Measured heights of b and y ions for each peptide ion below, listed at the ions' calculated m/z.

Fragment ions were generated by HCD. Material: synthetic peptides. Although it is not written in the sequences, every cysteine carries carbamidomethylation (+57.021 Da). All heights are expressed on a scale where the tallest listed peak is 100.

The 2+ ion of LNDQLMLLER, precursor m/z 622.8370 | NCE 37
175.12[47] y1+
228.13[27] b2+
304.16[17] y2+
343.16[28] b3+
417.25[33] y3+
471.22[10] b4+
530.33[51] y4+
584.30[2] b5+
661.37[100] y5+
715.34[1] b6+
774.45[75] y6+
902.51[44] y7+
1017.54[62] y8+
1131.58[23] y9+

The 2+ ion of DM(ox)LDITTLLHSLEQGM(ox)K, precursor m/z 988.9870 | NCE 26
147.11[10] y1+
263.07[55] b2+
294.15[5] y2+
351.17[30] y3+
376.15[17] b3+
479.23[37] y4+
491.18[91] b4+
604.26[39] b5+
608.27[20] y5+
687.36[17] y12++
705.31[19] b6+
721.35[15] y6+
743.90[34] y13++
801.41[23] y14++
806.36[15] b7+
808.39[54] y7+
842.42[12] b15++
857.96[21] y15++
915.93[5] b16++
919.44[25] b8+
931.47[42] y16++
945.45[100] y8+
1032.53[15] b9+
1058.53[77] y9+
1169.59[20] b10+
1171.61[54] y10+
1256.62[5] b11+
1272.66[31] y11+
1369.70[6] b12+
1373.71[57] y12+
1486.79[4] y13+
1498.75[14] b13+
1601.82[5] y14+
1626.80[7] b14+

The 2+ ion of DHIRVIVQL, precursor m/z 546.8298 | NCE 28
132.10[12] y1+
253.09[30] b2+
260.16[19] y2+
261.64[1] b4++
311.18[12] b5++
359.23[6] y3+
366.18[8] b3+
367.72[40] b6++
417.25[39] b7++
481.28[61] b8++
489.32[3] y8++
522.28[6] b4+
621.35[15] b5+
727.48[12] y6+
734.43[47] b6+
833.50[100] b7+
840.57[21] y7+
961.56[21] b8+

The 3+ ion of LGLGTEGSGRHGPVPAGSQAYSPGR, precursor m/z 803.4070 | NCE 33
171.11[17] b2+
175.12[5] y1+
284.20[5] b3+
329.19[15] y3+
341.22[4] b4+
416.23[12] y4+
442.27[2] b5+
497.24[2] y10++
533.28[4] b11++
545.77[56] y11++
561.79[19] b12++
571.31[1] b6+
579.29[18] y5+
610.31[12] b13++
650.33[19] y6+
659.85[43] b14++
672.34[3] y14++
708.37[2] b15++
740.87[7] y15++
743.89[7] b16++
772.40[3] b17++
778.38[10] y7+
815.92[2] b18++
818.92[4] y16++
847.43[16] y17++
865.42[10] y8+
879.95[4] b19++
890.95[17] y18++
915.47[3] b20++
919.46[75] y19++
922.44[31] y9+
928.48[6] b10+
983.98[51] y20++
993.47[17] y10+
1034.50[32] y21++
1063.01[78] y22++
1065.54[9] b11+
1090.53[100] y11+
1119.55[10] y23++
1122.57[7] b12+
1148.06[18] y24++
1189.60[5] y12+
1286.65[4] y13+
1318.69[12] b14+
1343.67[5] y14+
1480.73[2] y15+

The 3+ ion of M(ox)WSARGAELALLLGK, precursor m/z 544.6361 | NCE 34
147.11[26] y1+
204.13[77] y2+
272.20[1] y5++
317.22[48] y3+
334.12[9] b2+
353.16[1] b6++
364.26[1] y7++
388.68[3] b7++
421.15[1] b3+
430.30[27] y4+
453.20[12] b8++
509.74[12] b9++
543.39[18] y5+
545.26[12] b10++
570.86[2] y11++
601.80[2] b11++
606.38[16] y12++
614.42[28] y6+
649.89[100] y13++
727.51[9] y7+
742.93[29] y14++
776.35[1] b7+
856.55[3] y8+
905.39[14] b8+
984.61[3] y10+
1018.48[2] b9+
1089.51[7] b10+
1202.60[4] b11+

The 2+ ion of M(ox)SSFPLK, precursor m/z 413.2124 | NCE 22
147.11[44] y1+
235.07[37] b2+
252.66[4] y4++
260.20[16] y2+
322.11[5] b3+
357.25[100] y3+
469.18[7] b4+
504.32[32] y4+
566.23[5] b5+
591.35[67] y5+
678.38[53] y6+

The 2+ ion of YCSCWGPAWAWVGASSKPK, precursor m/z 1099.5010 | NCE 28
147.11[3] y1+
244.17[53] y2+
324.10[37] b2+
372.26[4] y3+
411.13[18] b3+
459.29[12] y4+
546.32[27] y5+
571.16[24] b4+
617.36[10] y6+
674.38[100] y7+
692.87[3] y13++
721.38[5] y14++
757.24[26] b5+
773.45[61] y8+
814.26[25] b6+
814.42[20] y15++
894.44[31] y16++
937.95[56] y17++
959.53[77] y9+
982.35[17] b8+
1017.97[20] y18++
1030.57[100] y10+
1168.43[21] b9+
1216.65[43] y11+
1239.47[28] b10+
1384.74[86] y13+
1425.55[4] b11+
1441.76[98] y14+
1524.62[10] b12+
1627.84[17] y15+

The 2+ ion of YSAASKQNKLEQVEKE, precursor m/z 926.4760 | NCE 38
148.06[12] y1+
251.10[50] b2+
276.16[100] y2+
322.14[43] b3+
393.18[17] b4+
405.20[31] y3+
480.21[7] b5+
504.27[14] y4+
546.30[8] b10++
608.30[9] b6+
610.82[8] b11++
632.33[11] y5+
674.85[6] b12++
724.38[8] b13++
730.39[5] y12++
736.36[21] b7+
761.37[17] y6+
850.41[12] b8+
874.45[9] y7+
978.50[10] b9+
1002.55[9] y8+
1091.58[10] b10+
1116.59[15] y9+
1220.63[8] b11+
1244.65[7] y10+
1348.69[7] b12+
1372.74[7] y11+
1447.75[5] b13+
1459.78[6] y12+
1530.81[4] y13+

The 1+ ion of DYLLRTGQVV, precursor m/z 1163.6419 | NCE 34
118.09[1] y1+
217.15[1] y2+
279.10[29] b2+
345.21[1] y3+
392.18[43] b3+
503.28[3] y5+
505.27[9] b4+
659.38[6] y6+
661.37[19] b5+
762.41[4] b6+
772.47[4] y7+
819.44[5] b7+
885.55[4] y8+
947.49[6] b8+
1046.56[9] b9+
1048.61[100] y9+

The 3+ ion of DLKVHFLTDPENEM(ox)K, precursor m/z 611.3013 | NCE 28
147.11[5] y1+
229.12[17] b2+
294.15[13] y2+
297.17[11] b5++
357.21[6] b3+
370.71[43] b6++
382.17[79] y6++
423.19[3] y3+
427.25[23] b7++
439.68[9] y7++
456.28[6] b4+
477.77[28] b8++
490.21[2] y8++
535.29[87] b9++
537.23[12] y4+
546.75[3] y9++
583.81[2] b10++
593.34[49] b5+
620.28[2] y10++
648.34[3] b11++
666.28[8] y5+
688.81[6] y11++
705.36[3] b12++
738.35[6] y12++
740.41[22] b6+
763.33[100] y6+
769.88[4] b13++
802.39[20] y13++
843.40[2] b14++
853.49[7] b7+
858.93[1] y14++
878.36[21] y7+
954.54[5] b8+
979.40[38] y8+
1069.57[15] b9+
1092.49[8] y9+
1239.56[2] y10+

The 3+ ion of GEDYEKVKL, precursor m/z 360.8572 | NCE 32
132.10[48] y1+
187.07[31] b2+
244.18[6] y4++
260.20[100] y2+
302.10[7] b3+
308.71[4] y5++
359.27[30] y3+
390.24[24] y6++
447.75[13] y7++
487.36[37] y4+
616.40[44] y5+
779.47[6] y6+